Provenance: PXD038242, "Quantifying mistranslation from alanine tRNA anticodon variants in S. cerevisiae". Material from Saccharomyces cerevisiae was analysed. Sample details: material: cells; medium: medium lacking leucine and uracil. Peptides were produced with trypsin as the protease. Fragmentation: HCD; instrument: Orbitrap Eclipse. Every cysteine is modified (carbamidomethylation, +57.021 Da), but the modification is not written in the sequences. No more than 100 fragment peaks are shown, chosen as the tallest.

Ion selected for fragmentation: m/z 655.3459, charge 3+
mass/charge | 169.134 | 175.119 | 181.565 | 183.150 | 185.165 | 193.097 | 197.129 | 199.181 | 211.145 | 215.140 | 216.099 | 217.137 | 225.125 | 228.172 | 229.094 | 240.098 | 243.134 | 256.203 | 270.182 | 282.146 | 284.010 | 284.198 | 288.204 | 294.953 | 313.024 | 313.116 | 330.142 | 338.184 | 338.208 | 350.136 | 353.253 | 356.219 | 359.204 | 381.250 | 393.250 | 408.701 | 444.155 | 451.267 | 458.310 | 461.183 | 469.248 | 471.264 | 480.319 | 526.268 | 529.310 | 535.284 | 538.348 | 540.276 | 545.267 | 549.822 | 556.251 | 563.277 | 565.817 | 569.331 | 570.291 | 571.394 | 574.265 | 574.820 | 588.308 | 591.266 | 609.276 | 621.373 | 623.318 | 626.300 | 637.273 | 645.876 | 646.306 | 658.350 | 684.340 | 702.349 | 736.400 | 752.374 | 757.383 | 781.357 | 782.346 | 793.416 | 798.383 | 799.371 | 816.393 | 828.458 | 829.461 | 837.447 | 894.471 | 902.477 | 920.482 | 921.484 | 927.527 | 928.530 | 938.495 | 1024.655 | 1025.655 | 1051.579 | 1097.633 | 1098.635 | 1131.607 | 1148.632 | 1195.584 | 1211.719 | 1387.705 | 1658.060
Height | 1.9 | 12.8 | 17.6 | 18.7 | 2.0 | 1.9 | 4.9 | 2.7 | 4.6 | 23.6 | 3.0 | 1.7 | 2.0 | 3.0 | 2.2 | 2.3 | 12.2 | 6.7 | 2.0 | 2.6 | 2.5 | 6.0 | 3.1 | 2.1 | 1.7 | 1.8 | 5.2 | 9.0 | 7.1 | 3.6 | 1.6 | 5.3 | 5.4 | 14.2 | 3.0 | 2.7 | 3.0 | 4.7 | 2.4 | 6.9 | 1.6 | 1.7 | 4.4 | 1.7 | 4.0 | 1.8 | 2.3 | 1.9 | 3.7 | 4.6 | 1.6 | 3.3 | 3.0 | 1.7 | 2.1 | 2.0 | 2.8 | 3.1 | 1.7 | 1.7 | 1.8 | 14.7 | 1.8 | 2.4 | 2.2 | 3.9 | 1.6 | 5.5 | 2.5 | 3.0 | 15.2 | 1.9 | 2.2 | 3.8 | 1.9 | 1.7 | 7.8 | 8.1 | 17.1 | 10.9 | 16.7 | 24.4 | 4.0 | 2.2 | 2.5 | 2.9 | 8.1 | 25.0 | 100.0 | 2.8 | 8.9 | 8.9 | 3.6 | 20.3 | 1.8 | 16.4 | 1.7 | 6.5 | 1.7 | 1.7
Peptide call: ELLMTNNPITTDK(+42.01)LYR (confidence 99%)
Modified residues: acetylation on K13
Formula: C86H142N22O28S
Precursor error: +3.8 ppm
Matched intensity: 58%
Organism: Saccharomyces cerevisiae
Precursor neutral mass: 1963.016 Da
Residues whose order the peaks leave open: E1-L2, M4-T5
Peaks accounted for: y1 (175.119); int PI-CO (183.150); int PI (211.145); a2 (215.140); int TN (216.099); b2-H2O (225.125); int NN (229.094); b2 (243.134); int K(+42.01)L-CO (256.203); int K(+42.01)L (284.198); int TNN (330.142); y2 (338.184); b3-H2O (338.208); b3 (356.219); y3 (451.267); int MTNN (461.183); b4-H2O (469.248); y9-H2O 2+ (565.817); b5-H2O (570.291); y9 2+ (574.820); b5 (588.308); y4 (621.373); b6-H2O (684.340); b6 (702.349); y5 (736.400); b13 2+ (757.383); b7-H2O (798.383); b7-NH3 (799.371); b7 (816.393); y6 (837.447); y7-H2O (920.482); y7-H2O isotope (921.484); y7 (938.495); y8 (1051.579); y9-NH3 (1131.607); y9 (1148.632)